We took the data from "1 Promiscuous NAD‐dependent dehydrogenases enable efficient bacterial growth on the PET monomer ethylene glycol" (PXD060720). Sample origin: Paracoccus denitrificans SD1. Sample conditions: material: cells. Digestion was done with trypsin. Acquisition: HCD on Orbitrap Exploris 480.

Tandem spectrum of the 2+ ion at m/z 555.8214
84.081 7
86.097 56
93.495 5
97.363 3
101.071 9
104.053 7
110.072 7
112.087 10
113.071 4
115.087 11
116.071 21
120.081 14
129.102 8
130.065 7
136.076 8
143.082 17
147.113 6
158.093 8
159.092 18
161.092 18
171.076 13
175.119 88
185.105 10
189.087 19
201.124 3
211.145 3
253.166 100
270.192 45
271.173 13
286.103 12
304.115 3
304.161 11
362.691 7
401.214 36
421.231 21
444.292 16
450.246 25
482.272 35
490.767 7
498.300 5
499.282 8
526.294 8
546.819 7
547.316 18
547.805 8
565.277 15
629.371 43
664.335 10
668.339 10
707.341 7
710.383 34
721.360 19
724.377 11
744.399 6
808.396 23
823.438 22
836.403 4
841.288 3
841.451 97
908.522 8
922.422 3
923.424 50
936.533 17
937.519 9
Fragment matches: 175.119 = y(1); 444.292 = y(4); 629.371 = y(6); 744.399 = y(7); 841.451 = y(8); 421.231 = y(8)(2+); 499.282 = y(9)(2+); 270.192 = b(2); 482.272 = b(4); 724.377 = b(7); 362.691 = b(7)(2+); 823.438 = b(8); 936.533 = b(9); 158.093 = y(1)-NH3; 271.173 = y(2)-NH3; 490.767 = y(9)-NH3(2+); 253.166 = b(2)-NH3; 707.341 = b(7)-NH3; 546.819 = precursor-H2O(2+); 547.316 = precursor-NH3(2+); 86.097 = imm(L/I); 112.087 = imm(R-NH3)
Best hit: IRPDANGVLR
Confidence in the match: 99%
Alternative assignments: nothing close
Modifications: none; Calculated mass: 1109.6305 Da; Mass error: -2.1 ppm; Explained intensity: 56%; Backbone bonds with an ion: 8 of 9; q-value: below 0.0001; Protein match: Lipoprotein (Pden_4100, A1B9H2); Species: Paracoccus denitrificans; Stretches of unproven order: A5-N6